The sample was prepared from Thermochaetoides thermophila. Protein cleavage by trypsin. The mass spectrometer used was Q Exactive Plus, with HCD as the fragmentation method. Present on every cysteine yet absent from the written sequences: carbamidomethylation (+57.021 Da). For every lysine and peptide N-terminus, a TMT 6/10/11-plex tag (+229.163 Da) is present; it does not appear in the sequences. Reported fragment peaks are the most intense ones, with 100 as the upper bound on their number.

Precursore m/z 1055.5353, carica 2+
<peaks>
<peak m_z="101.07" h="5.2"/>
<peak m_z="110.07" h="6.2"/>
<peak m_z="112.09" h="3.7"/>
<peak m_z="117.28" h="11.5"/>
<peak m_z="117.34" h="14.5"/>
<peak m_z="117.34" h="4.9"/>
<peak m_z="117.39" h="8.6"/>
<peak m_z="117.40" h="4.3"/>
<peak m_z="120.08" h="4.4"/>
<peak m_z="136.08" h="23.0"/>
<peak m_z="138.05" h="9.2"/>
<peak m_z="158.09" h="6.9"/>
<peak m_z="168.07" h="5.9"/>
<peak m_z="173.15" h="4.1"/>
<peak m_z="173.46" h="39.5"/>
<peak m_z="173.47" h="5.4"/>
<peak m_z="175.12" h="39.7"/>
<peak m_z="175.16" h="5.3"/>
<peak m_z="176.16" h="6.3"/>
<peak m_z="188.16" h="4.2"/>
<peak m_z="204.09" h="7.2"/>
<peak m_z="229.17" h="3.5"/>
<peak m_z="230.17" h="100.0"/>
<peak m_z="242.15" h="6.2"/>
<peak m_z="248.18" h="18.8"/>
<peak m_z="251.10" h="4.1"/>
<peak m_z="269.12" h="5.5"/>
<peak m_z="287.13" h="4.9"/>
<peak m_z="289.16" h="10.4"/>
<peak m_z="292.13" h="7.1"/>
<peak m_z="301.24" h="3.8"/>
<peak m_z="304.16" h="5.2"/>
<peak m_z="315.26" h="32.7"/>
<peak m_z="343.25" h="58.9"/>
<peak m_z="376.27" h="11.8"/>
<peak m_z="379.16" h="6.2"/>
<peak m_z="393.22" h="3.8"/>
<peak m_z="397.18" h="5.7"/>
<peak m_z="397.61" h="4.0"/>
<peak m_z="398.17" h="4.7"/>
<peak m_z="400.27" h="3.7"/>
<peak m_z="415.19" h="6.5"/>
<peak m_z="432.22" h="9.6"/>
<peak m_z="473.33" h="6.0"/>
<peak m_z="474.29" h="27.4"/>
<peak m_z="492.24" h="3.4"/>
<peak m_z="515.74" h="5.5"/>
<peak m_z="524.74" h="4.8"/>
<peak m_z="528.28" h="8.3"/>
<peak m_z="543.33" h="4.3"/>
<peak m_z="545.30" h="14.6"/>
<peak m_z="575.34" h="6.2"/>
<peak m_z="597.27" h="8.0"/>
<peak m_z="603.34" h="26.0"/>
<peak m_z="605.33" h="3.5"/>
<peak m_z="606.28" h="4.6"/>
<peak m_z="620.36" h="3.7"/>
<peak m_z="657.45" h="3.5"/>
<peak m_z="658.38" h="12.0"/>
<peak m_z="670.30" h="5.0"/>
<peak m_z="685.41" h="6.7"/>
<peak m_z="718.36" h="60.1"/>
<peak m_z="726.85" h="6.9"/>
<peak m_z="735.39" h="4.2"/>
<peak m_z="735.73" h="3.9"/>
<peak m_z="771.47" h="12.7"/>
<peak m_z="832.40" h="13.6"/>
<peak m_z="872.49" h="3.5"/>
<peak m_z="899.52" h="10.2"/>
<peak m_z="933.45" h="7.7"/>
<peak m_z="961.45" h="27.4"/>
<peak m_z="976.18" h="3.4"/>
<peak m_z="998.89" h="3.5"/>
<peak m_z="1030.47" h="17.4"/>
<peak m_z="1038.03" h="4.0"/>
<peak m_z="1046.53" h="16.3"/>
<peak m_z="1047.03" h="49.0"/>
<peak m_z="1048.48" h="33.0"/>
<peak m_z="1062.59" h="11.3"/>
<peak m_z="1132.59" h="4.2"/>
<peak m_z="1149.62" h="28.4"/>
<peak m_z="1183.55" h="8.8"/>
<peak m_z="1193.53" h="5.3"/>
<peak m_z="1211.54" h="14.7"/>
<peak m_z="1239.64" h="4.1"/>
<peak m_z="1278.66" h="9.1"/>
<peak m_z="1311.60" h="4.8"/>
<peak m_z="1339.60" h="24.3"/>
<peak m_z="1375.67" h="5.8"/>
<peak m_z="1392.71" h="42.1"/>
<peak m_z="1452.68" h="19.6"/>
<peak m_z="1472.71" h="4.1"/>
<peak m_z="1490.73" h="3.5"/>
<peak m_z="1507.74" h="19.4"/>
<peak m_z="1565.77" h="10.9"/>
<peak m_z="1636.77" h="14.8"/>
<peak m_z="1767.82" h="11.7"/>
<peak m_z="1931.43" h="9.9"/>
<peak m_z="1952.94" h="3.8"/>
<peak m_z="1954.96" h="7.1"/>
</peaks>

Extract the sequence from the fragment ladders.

In neutral form, the 2+ precursor at m/z 1055.5353 has a mass of 2109.056 Da.

The y series goes from the C-terminus, and its starting value is water plus a proton (19.018):
y1 175.12: +156.10 = R
y2 304.16: +129.04 = E
y3 432.22: +128.06 = Q
y4 545.30: +113.08 = L/I
y5 658.38: +113.08 = L/I
y6 771.47: +113.09 = L/I
y7 899.52: +128.05 = Q
y8 1062.59: +163.07 = Y
y9 1149.62: +87.03 = S
y10 1278.66: +129.04 = E
y11 1392.71: +114.05 = N
y12 1507.74: +115.03 = D
y13 1636.77: +129.03 = E
y14 1767.82: +131.05 = M
From the final y ion to the whole peptide (MH+): 342.24 = L/I with the terminal +229.16

Stepping through the b ions from the N-terminus, beginning from a proton (1.007):
b1 343.25: +342.24 = L/I with the terminal +229.16
b2 474.29: +131.04 = M
b3 603.34: +129.05 = E
b4 718.36: +115.02 = D
b5 832.40: +114.04 = N
b6 961.45: +129.05 = E
b7 1048.48: +87.03 = S
b8 1211.54: +163.06 = Y
b9 1339.60: +128.06 = Q
b10 1452.68: +113.08 = L/I
b11 1565.77: +113.09 = L/I

We match the spectrum to LMEDNESYQLLLQER, calculated mass 2109.062 Da. Note that the steps do not separate L from I.

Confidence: 99%
Interpreted peaks: 101.07 Q immonium | 112.09 R-NH3 immonium | 136.08 Y immonium | 158.09 y1-NH3 | 175.12 y1 | 230.17 whole tag | 242.15 internal-QL | 251.10 internal-SY | 287.13 y2-NH3 | 292.13 internal-YQ | 304.16 y2 | 315.26 a1 | 343.25 b1 | 379.16 internal-SYQ | 415.19 y3-NH3 | 432.22 y3 | 474.29 b2 | 492.24 internal-SYQL | 528.28 y4-NH3 | 545.30 y4 | 575.34 a3 | 603.34 b3 | 658.38 y5 | 718.36 b4 | 771.47 y6 | 832.40 b5 | 899.52 y7 | 933.45 a6 | 961.45 b6 | 1030.47 b7-H2O | 1046.53 prec-H2O(2+) | 1047.03 prec-NH3(2+) | 1048.48 b7 | 1062.59 y8 | 1132.59 y9-NH3 | 1149.62 y9 | 1183.55 a8 | 1193.53 b8-H2O | 1211.54 b8 | 1278.66 y10 | 1311.60 a9 | 1339.60 b9 | 1375.67 y11-NH3 | 1392.71 y11 | 1452.68 b10 | 1507.74 y12 | 1565.77 b11 | 1636.77 y13 | 1767.82 y14